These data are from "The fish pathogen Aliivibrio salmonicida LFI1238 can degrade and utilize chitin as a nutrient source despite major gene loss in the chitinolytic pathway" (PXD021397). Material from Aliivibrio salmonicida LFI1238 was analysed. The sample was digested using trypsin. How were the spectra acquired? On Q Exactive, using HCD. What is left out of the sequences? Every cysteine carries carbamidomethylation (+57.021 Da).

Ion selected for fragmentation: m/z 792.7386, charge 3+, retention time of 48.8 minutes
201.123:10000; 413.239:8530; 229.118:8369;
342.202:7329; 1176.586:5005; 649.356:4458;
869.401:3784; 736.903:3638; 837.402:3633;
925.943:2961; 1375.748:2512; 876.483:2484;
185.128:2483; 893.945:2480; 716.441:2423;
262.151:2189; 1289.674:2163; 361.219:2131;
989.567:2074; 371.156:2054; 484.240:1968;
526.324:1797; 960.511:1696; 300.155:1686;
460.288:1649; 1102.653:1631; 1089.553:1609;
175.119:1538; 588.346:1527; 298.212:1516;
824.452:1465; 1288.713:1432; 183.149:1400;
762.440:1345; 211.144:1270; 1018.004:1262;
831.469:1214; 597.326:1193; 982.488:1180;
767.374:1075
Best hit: DIIAILGM[+15.9949]DELSEEDKQVVSR
Probability correct: 99%
Alternative assignments: n/a
Modified residues: oxidation on M8
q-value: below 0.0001
From protein: ATP synthase subunit beta (atpD, B6EHG4)
Observed mass: 2375.194 Da
Residues whose order the peaks leave open: D1-I2, G7-M8, D9-E10
Fragment matches: 175.119: y1, 262.151: y2, 361.219: y3, 460.288: y4, 588.346: y5, 716.441: y6, 831.469: y7, 960.511: y8, 1089.553: y9, 1176.586: y10, 1289.674: y11, 767.374: y13 2+, 869.401: y15 2+, 925.943: y16 2+, 982.488: y17 2+, 1018.004: y18 2+, 229.118: b2, 342.202: b3, 413.239: b4, 526.324: b5, 837.402: y15-CH4SO 2+, 893.945: y16-CH4SO 2+, 201.123: a2, 185.128: IA internal, 298.212: IIA internal
Likely co-fragmented peptide: IPSGELLNLPYLEK/2 at m/z 793.45, with 211.144: b2, 484.240: b5, 597.326: b6, 649.356: y5, 762.440: y6, 824.452: b8, 876.483: y7, 989.567: y8, 1102.653: y9, 1288.713: y11, 1375.748: y12